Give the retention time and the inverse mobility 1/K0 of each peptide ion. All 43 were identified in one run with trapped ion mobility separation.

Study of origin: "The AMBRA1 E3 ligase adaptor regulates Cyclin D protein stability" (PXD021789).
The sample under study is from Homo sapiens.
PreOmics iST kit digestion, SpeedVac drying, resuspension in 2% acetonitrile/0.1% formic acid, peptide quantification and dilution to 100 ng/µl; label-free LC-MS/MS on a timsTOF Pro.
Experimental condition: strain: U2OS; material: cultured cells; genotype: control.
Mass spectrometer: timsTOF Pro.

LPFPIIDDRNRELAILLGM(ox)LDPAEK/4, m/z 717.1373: 37.6 min, 1/K0 0.908
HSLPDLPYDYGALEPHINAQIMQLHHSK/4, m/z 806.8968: 25.4 min, 1/K0 1.021
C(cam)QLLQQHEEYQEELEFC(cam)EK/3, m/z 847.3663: 20.0 min, 1/K0 0.965
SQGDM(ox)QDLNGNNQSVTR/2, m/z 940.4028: 6.2 min, 1/K0 1.088
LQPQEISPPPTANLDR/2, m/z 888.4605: 18.1 min, 1/K0 1.102
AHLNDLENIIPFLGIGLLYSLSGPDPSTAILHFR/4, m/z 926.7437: 46.9 min, 1/K0 1.108
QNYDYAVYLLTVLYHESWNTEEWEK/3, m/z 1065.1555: 41.1 min, 1/K0 1.097
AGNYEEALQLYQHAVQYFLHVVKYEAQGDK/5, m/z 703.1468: 41.7 min, 1/K0 0.911
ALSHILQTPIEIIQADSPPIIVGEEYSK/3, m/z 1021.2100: 34.6 min, 1/K0 1.086
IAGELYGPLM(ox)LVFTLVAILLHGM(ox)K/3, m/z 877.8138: 47.3 min, 1/K0 1.098
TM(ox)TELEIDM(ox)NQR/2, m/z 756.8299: 11.6 min, 1/K0 1.003
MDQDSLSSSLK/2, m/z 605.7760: 12.1 min, 1/K0 0.930
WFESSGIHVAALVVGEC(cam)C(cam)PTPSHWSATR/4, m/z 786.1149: 26.8 min, 1/K0 0.991
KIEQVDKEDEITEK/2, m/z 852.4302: 7.5 min, 1/K0 1.052
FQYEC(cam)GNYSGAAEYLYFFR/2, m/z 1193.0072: 32.0 min, 1/K0 1.244
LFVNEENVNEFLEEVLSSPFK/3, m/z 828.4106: 43.9 min, 1/K0 1.013
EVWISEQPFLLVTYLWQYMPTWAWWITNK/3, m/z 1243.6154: 47.1 min, 1/K0 1.177
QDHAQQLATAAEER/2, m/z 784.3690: 8.9 min, 1/K0 1.028
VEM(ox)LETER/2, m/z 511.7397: 5.3 min, 1/K0 0.858
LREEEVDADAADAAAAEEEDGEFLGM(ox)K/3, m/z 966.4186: 21.1 min, 1/K0 1.166
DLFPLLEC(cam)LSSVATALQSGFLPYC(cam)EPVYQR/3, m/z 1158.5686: 47.1 min, 1/K0 1.169
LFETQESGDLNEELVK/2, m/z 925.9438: 20.6 min, 1/K0 1.122
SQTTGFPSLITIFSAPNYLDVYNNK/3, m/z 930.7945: 39.3 min, 1/K0 1.039
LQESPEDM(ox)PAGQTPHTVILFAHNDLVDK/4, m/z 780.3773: 22.3 min, 1/K0 1.021
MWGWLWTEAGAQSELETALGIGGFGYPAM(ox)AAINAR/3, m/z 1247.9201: 43.3 min, 1/K0 1.216
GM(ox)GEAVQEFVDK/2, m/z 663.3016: 14.3 min, 1/K0 0.957
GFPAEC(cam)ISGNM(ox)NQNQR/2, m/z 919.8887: 11.1 min, 1/K0 1.102
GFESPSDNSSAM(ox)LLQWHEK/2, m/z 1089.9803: 20.2 min, 1/K0 1.210
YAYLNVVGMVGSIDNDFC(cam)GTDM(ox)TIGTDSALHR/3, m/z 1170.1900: 33.7 min, 1/K0 1.138
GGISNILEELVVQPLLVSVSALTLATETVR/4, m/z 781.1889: 47.3 min, 1/K0 1.048
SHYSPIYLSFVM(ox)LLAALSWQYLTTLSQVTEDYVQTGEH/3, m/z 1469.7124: 47.2 min, 1/K0 1.255
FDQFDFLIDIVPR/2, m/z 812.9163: 38.0 min, 1/K0 1.053
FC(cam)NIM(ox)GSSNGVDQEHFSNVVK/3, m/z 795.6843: 16.9 min, 1/K0 0.967
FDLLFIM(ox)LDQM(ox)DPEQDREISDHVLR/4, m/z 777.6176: 31.6 min, 1/K0 0.987
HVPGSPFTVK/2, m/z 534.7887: 11.9 min, 1/K0 0.860
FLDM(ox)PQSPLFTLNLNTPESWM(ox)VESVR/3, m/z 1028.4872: 35.5 min, 1/K0 1.072
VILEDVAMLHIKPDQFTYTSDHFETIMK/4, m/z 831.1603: 30.2 min, 1/K0 1.062
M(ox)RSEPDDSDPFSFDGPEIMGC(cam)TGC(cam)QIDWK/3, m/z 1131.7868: 28.3 min, 1/K0 1.065
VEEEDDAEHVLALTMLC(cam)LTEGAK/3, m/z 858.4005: 36.0 min, 1/K0 1.083
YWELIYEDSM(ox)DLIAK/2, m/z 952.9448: 29.7 min, 1/K0 1.191
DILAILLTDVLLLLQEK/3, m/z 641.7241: 47.5 min, 1/K0 0.922
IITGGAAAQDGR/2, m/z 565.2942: 5.6 min, 1/K0 0.868
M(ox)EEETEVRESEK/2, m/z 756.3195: 1.1 min, 1/K0 0.998